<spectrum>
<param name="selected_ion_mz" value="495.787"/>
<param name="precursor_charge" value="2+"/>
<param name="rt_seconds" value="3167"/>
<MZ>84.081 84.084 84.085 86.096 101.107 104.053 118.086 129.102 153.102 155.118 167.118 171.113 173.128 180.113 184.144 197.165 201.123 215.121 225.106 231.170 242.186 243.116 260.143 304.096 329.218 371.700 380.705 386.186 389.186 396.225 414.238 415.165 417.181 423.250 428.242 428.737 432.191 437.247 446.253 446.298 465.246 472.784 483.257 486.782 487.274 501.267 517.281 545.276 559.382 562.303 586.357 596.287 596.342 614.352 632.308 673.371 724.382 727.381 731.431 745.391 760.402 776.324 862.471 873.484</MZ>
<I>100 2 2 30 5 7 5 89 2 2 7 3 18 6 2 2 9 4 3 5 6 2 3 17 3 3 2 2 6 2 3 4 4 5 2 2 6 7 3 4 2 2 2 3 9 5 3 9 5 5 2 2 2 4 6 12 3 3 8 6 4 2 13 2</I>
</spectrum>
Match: KMGDLKSLV [99%]
Calculated mass: 989.5580 Da; Matched intensity: 56%; Bonds covered: 7 of 8; Organism: Homo sapiens; Order taken from the database: G3-D4
What each peak is: y1 118.086 | y2 231.170 | y4 446.298 | y5 559.382 | y7 731.431 | y8 862.471 | b2 260.143 | b4 432.191 | b5 545.276 | b6 673.371 | b7 760.402 | b7^2 380.705 | b8 873.484 | b8^2 437.247 | b2-NH3 243.116 | b4-NH3 415.165 | b7-H2O^2 371.700 | b8-H2O^2 428.242 | b8-NH3^2 428.737 | a1 101.107 | a5 517.281 | p-H2O^2 486.782 | p-NH3^2 487.274 | int(MGD) 304.096 | int(LKS) 329.218 | int(GDLK) 414.238 | int(MGDL) 417.181 | immonium K-NH3 84.081 | immonium L/I 86.096 | immonium M 104.053

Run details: Sample source (organism): Homo sapiens. Recorded for this sample: run type: fraction series; strain: SK-N-MC expressing HLA-A*02:01; material: cells; health: Ewing sarcoma; treatment: interferon gamma; dose: 100 IU/mL; time: 24 h; extract: HLA class I peptides (bb7.2 immunoprecipitation); fraction: 10. Enzyme: none (no digestion step). Peptides were fragmented with HCD and the spectra were recorded on Orbitrap Fusion.